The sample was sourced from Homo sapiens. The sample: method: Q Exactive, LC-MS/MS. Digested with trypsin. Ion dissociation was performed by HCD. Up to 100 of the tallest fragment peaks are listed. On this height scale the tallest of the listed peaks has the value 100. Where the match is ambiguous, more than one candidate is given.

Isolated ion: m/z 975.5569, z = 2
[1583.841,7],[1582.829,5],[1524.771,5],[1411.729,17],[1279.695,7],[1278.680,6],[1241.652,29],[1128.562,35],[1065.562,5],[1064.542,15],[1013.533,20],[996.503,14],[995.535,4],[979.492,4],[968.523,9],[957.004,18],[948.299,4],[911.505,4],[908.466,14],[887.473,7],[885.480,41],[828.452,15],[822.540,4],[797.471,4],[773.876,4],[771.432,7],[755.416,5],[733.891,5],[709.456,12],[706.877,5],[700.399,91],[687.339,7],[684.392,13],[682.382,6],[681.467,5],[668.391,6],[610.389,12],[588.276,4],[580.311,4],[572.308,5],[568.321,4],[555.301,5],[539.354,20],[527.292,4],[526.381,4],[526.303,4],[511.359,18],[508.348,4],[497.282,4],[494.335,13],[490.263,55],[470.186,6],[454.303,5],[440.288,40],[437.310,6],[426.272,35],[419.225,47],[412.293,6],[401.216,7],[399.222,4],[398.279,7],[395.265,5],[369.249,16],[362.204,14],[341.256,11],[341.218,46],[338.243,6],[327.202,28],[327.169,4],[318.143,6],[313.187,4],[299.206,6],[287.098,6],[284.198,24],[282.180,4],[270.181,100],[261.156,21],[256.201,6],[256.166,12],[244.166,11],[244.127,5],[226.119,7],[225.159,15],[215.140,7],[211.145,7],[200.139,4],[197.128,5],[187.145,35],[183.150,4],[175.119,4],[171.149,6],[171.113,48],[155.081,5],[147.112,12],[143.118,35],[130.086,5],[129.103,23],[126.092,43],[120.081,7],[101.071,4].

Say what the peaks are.
101.071 -> Q immonium, 126.092 -> K(ac)-NH3 immonium, 129.103 -> y1-H2O, 130.086 -> y1-NH3, 143.118 -> a2, 147.112 -> y1, 171.113 -> b2, 183.150 -> int(PL-CO), 211.145 -> int(PL), 226.119 -> int(GAP), 244.127 -> y2-NH3, 256.166 -> int(VVG), 256.201 -> int(IK(ac)-CO), 261.156 -> y2, 270.181 -> b3, 282.180 -> int(APL), 284.198 -> int(IK(ac)), 341.218 -> int(GIK(ac)), 341.256 -> a4, 362.204 -> y3, 369.249 -> b4, 398.279 -> a5, 399.222 -> int(K(ac)LD), 401.216 -> y4-H2O, 419.225 -> y4, 426.272 -> b5, 440.288 -> int(VGIK(ac)), 454.303 -> int(GIK(ac)L), 490.263 -> y5, 511.359 -> a6, 539.354 -> b6, 681.467 -> a7, 682.382 -> y7-H2O, 700.399 -> y7, 709.456 -> b7, 771.432 -> y8, 822.540 -> b8, 828.452 -> y9, 885.480 -> y10, 995.535 -> y11-H2O, 996.503 -> y11-NH3, 1013.533 -> y11, 1128.562 -> y12, 1241.652 -> y13

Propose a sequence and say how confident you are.
#1 GIVVGIK(ac)LDQGGAPLAGTNK - secure

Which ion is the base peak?
The ion b3 gives the peak at m/z 270.181; it corresponds to the first 3 residues (GIV), charge 1+.